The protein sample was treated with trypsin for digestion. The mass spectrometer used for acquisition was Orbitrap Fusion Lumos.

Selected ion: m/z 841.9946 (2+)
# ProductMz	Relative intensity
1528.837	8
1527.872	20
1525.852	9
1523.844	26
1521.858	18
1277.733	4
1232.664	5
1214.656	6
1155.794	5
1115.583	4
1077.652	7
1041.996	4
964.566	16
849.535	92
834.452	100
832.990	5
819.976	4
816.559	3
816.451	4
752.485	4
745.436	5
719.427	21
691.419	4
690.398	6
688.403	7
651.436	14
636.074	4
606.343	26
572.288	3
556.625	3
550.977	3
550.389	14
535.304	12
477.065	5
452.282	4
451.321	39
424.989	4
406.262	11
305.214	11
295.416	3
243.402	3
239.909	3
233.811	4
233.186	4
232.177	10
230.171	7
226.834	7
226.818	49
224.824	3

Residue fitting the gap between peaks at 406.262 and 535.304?
Between the peaks lies a gap of 129.042, matching glutamate (E), for which the residue mass is 129.043.

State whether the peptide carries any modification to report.
Affirmative: a TMTpro tag on the N-terminus and a TMTpro tag on K10.

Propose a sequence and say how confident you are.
{"(+304.21)-TEAIDPTTVK(+304.21)": "99%"}

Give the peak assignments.
834.452 is b5, 849.535 is y5, 451.321 is y1, 606.343 is b3, 719.427 is b4, 964.566 is y6, 550.389 is y2, 651.436 is y3, 535.304 is b2, 305.214 is intact tag, 406.262 is b1, 1077.652 is y7, 1214.656 is b9-H2O, 1232.664 is b9, 832.990 is p-H2O^2, 816.451 is b5-H2O, 1277.733 is y9, 1115.583 is b8-H2O, 752.485 is y4

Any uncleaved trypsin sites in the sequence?
None present.